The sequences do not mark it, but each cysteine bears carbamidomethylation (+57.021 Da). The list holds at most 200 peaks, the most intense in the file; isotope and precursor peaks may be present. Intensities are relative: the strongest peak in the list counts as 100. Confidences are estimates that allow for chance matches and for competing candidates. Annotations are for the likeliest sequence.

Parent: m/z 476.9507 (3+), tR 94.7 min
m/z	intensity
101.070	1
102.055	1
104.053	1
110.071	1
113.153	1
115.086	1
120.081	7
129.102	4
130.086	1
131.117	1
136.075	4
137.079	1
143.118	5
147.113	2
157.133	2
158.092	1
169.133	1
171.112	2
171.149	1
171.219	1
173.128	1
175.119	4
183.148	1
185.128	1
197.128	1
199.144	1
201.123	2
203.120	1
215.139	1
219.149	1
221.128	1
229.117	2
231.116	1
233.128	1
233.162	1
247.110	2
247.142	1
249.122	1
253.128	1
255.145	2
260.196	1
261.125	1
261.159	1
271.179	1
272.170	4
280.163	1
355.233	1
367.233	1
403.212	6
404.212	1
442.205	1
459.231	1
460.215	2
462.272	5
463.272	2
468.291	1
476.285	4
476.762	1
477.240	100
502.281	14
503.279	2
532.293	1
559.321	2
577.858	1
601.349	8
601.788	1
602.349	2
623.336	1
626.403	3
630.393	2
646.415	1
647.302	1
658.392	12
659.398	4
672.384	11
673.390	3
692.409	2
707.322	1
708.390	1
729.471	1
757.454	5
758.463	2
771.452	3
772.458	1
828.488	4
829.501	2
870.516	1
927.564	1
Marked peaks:
175.119,y1
272.170,y2
403.212,y3
502.281,y4
601.349,y5
672.384,y6
771.452,y7
870.516,y8
462.272,b4
559.321,b5
280.163,b5++
658.392,b6
757.454,b7
828.488,b8
927.564,b9
158.092,y1-NH3
255.145,y2-NH3
630.393,a6
143.118,internal GL-CO
169.133,internal PV-CO
171.112,internal GL
171.149,internal VV-CO
197.128,internal PV
199.144,internal VV
203.120,internal VM-CO
231.116,internal VM
367.233,internal GLPV
104.053,M immonium
136.075,Y immonium
137.079,Y immonium 13C
404.212,y3 13C
463.272,b4 13C
503.279,y4 13C
602.349,y5 13C
659.398,b6 13C
673.390,y6 13C
758.463,b7 13C
772.458,y7 13C
Peptide: KYGLPVVAVVMPR
Assignment confidence: near certain, 99%
Alternative assignments: none
Calculated monoisotopic mass: 1427.8323 Da; Observed mass: 1427.830 Da; Stretches of unproven order: K1-L4

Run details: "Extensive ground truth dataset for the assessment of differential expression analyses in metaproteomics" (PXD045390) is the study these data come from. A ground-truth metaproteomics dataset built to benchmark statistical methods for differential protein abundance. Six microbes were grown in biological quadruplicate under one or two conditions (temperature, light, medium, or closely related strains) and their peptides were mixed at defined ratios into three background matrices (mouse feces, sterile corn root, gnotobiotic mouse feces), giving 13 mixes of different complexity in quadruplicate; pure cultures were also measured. The digest was prepared with trypsin. Fragmentation was carried out by HCD, with Orbitrap Exploris 480 as the instrument.